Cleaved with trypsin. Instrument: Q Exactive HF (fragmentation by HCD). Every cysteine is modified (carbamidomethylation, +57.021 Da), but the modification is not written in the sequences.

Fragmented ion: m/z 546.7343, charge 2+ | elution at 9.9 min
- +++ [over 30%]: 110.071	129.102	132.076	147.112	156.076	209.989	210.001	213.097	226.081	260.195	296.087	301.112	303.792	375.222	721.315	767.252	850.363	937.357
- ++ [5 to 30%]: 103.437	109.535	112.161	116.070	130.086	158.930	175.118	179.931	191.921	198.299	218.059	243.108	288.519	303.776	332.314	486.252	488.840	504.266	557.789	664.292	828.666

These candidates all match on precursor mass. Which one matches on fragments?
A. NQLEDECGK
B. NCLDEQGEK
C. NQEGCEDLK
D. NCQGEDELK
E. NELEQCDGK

Pick C, NQEGCEDLK. b and y ion matches: 3 for A, 1 for B, 8 for C, 3 for D and 1 for E.

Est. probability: 0.99
Annotated peaks: y1-H2O at 129.102, y1-NH3 at 130.086, y1 at 147.112, b2-NH3 at 226.081, b2 at 243.108, y2 at 260.195, y3 at 375.222, y4-H2O at 486.252, y4 at 504.266, y5 at 664.292, y6 at 721.315, y7 at 850.363